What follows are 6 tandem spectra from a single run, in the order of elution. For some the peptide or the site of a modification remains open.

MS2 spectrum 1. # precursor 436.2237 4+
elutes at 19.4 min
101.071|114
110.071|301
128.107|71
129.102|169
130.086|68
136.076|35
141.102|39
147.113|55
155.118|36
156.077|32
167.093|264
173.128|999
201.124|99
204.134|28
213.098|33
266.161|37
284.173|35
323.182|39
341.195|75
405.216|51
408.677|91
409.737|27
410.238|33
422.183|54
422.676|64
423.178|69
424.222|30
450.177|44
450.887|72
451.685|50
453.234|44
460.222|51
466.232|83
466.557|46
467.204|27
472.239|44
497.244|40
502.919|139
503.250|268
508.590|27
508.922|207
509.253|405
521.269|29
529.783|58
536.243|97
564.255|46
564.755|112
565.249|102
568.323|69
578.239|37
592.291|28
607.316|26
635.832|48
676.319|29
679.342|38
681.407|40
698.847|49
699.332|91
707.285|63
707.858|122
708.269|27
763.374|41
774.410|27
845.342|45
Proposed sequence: TVQGSGHQEHINIH[Carbamidomethyl]K (prob. 0.40)
Fragment matches: y1 at 147.113, y2 at 341.195, y4 at 568.323, y5 at 681.407, y6^2 at 409.737, b2 at 201.124, y1-H2O at 129.102, y1-NH3 at 130.086, y2-H2O at 323.182, y12-NH3^2 at 698.847, a2 at 173.128, imm. Q at 101.071, imm. H at 110.071

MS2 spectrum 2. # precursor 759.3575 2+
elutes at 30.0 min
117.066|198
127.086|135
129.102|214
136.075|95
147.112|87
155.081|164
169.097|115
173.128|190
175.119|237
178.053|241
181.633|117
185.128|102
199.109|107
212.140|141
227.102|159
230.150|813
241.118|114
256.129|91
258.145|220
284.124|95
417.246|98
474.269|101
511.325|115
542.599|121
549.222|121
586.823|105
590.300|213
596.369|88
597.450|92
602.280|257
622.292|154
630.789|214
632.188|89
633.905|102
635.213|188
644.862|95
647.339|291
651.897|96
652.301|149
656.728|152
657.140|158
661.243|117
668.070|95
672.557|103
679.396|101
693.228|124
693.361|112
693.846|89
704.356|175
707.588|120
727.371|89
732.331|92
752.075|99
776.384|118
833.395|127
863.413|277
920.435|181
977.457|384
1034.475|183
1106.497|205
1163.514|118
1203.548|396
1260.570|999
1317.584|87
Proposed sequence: [Carbamidomethyl]-SLGPENSETELER (prob. 0.55)
Fragment matches: y1 at 175.119, y3 at 417.246, y5 at 647.339, y6 at 776.384, y7 at 863.413, y8 at 977.457, y9 at 1106.497, y10 at 1203.548, y10^2 at 602.280, y11 at 1260.570, y11^2 at 630.789, b2 at 258.145, a1 at 117.066, a2 at 230.150, GP-CO internal at 127.086, GP internal at 155.081, PE-CO internal at 199.109, PE internal at 227.102, GPE internal at 284.124

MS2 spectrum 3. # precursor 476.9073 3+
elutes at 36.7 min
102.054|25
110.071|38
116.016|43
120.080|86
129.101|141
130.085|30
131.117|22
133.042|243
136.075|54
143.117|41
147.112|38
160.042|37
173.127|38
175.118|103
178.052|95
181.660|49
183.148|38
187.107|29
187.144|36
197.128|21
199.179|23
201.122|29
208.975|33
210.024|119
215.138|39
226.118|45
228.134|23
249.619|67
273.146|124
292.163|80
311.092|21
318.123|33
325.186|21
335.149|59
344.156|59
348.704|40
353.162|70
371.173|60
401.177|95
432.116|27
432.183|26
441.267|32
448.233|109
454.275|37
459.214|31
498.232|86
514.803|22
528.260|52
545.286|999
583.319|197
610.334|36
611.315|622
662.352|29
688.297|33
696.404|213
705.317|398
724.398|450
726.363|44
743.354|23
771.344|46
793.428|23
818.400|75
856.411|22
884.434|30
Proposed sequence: N[Deamidated]REPLIC[Carbamidomethyl]PLC[Carbamidomethyl]R (prob. 0.98)
Modified residues: deamidation on N1, carbamidomethylation on C7 and carbamidomethylation on C10
Protein match: Mitogen-activated protein kinase kinase kinase 1 (Map3k1, P53349)
Residues: 477-487
Fragment matches: y1 at 175.118, y2 at 335.149, y3 at 448.233, y4 at 545.286, y4^2 at 273.146, y5 at 705.317, y5^2 at 353.162, y6 at 818.400, b3 at 401.177, b4 at 498.232, b4^2 at 249.619, b5 at 611.315, b6 at 724.398, b7 at 884.434, y2-NH3 at 318.123, y4-NH3 at 528.260, a5 at 583.319, a6 at 696.404, IC[Carbamidomethyl]P internal at 371.173, imm. E at 102.054, imm. C(cam) at 133.042

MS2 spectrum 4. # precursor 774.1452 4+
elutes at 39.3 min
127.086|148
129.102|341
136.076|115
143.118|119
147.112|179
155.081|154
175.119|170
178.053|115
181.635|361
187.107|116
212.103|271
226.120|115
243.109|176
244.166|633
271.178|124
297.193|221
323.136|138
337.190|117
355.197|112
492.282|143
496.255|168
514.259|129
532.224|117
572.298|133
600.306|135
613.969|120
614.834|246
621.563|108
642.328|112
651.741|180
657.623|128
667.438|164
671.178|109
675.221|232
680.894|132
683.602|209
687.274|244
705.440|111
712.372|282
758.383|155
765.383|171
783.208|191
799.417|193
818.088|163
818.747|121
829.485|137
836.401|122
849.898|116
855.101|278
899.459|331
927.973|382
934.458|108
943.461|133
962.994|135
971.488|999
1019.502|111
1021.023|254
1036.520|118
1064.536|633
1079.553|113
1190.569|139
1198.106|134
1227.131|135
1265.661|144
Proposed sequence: GGQTGLQGPGLSVSGPQGH[Carbamidomethyl]LESESGKVTFPK (prob. 0.25); GGQTGLQGPGLSVSGPQGHLESE[Carbamidomethyl]SGKVTFPK (prob. 0.20); GGQTGLQGPGLSVSGPQGHLE[Carbamidomethyl]SESGKVTFPK (prob. 0.20); GGQTGLQGPGLSVSGPQGHLESESGK[Carbamidomethyl]VTFPK (prob. 0.10)
Fragment matches for the first candidate: y1 at 147.112, y2 at 244.166, y4 at 492.282, y13^2 at 758.383, y16^2 at 899.459, y17^2 at 927.973, y18^2 at 971.488, y19^2 at 1021.023, y20^2 at 1064.536, y23^2 at 1198.106, y24^3 at 818.088, b3 at 243.109, b6 at 514.259, b7 at 642.328, y1-H2O at 129.102, b6-H2O at 496.255, b10-NH3 at 836.401, b12-NH3 at 1036.520, GP-CO internal at 127.086, GP internal at 155.081, SV internal at 187.107, GPG internal at 212.103, PQ internal at 226.120, PGLS internal at 355.197

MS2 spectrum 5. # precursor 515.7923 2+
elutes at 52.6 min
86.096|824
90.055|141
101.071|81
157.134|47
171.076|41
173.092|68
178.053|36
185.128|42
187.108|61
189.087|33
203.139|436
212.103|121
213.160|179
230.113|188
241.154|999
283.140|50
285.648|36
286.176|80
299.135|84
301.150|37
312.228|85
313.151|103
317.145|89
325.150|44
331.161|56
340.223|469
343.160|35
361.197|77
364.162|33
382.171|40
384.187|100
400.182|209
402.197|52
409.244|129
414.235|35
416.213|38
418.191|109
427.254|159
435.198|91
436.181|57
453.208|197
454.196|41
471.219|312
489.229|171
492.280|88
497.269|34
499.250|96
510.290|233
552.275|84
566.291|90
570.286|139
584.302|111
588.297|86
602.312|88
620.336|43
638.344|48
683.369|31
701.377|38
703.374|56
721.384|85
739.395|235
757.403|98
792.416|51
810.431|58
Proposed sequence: none found

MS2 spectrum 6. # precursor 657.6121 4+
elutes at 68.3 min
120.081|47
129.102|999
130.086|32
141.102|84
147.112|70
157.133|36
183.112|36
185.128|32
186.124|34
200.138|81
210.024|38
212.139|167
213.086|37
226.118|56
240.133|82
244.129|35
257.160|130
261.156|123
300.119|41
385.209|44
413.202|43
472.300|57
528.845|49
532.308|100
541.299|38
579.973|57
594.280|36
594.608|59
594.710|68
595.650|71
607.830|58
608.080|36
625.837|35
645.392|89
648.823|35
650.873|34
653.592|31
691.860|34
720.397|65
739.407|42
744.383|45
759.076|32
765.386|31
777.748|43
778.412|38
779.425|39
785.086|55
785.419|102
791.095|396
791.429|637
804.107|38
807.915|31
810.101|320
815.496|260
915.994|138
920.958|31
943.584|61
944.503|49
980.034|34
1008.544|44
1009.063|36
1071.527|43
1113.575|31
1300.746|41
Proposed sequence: AKPDSLKGSE[Carbamidomethyl]SAVDELKGILGTLNK (prob. 0.30); AK[Carbamidomethyl]PDSLKGSESAVDELKGILGTLNK (prob. 0.15); [Carbamidomethyl]-AKPDSLKGSESAVDELKGILGTLNK (prob. 0.15); AKPD[Carbamidomethyl]SLKGSESAVDELKGILGTLNK (prob. 0.05)
Fragment matches for the first candidate: y1 at 147.112, y2 at 261.156, y5 at 532.308, y6 at 645.392, y8 at 815.496, y9 at 943.584, y9^2 at 472.300, y10^2 at 528.845, y12 at 1300.746, y12^2 at 650.873, y17^2 at 915.994, y18^2 at 944.503, y19^2 at 1008.544, y21^3 at 739.407, y22^3 at 777.748, y23^3 at 810.101, y23^4 at 607.830, b2 at 200.138, y1-H2O at 129.102, y1-NH3 at 130.086, y2-NH3 at 244.129, b2-NH3 at 183.112, PDS internal at 300.119, PDSL internal at 413.202, PDSLK internal at 541.299, y23^4+i at 608.080

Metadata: The analysed material came from Mus musculus. Sample details: material: keratinocytes; genotype: Cre-inducible TurboID-MAP3K1 transgenic. The sample was digested using trypsin. Recorded with HCD fragmentation (instrument: Orbitrap Eclipse).